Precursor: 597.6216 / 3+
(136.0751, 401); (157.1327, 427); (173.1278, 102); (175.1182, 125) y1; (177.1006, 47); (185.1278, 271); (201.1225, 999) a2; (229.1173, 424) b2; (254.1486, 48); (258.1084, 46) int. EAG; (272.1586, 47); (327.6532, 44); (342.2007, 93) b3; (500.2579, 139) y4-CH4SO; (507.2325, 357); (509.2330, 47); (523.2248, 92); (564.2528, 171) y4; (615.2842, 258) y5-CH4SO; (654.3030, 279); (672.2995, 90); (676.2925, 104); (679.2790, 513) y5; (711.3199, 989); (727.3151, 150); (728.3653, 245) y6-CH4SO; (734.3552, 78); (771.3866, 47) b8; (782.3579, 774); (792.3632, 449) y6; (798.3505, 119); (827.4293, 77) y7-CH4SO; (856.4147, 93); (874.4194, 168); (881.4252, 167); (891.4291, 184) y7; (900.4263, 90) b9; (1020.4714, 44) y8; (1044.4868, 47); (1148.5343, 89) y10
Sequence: DILTEAGAEVLDNQM(+15.99)R
ID confidence: 99%
Could also be: n/a
Chemical formula: C73H123N21O29S
Monoisotopic mass: 1789.8516 Da
Cleavages seen: 9 of 15
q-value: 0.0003
Measured neutral mass: 1789.843 Da

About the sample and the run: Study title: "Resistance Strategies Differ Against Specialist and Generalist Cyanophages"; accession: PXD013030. Protein cleavage by trypsin. Instrument: Q Exactive (fragmentation by HCD).